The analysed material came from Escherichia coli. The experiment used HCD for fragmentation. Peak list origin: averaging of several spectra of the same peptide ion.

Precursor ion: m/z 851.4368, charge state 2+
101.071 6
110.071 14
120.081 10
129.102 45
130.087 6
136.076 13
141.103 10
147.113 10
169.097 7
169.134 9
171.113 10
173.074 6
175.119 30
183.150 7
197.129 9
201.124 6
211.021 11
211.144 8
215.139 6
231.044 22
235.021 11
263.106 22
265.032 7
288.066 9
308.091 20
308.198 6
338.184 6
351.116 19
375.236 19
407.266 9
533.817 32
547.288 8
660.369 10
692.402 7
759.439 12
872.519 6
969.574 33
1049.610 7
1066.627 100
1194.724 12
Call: C[Glutathione]VKPPIVIGDISR
Probability correct: 0.99
PTMs: glutathionylation on C1 | Molecular formula: C72H124N20O23S2 | Theoretical neutral mass: 1700.8590 Da | Intensity explained: 52% | Backbone bonds with an ion: 9 of 12 | From protein: 5-methyltetrahydropteroyltriglutamate--homocysteine methyltransferase (metE, P25665) | Stretches of unproven order: C1-V2, G9-D10, I11-S12
Peaks accounted for: 171.113 int(IG), 175.119 y1, 183.150 int(PI-CO), 201.124 int(IS), 211.144 int(PI), 308.198 int(PPI), 375.236 y3, 407.266 int(PPIV), 533.817 y10++, 547.288 y5, 660.369 y6, 759.439 y7, 872.519 y8, 969.574 y9, 1049.610 y10-NH3, 1066.627 y10, 1194.724 y11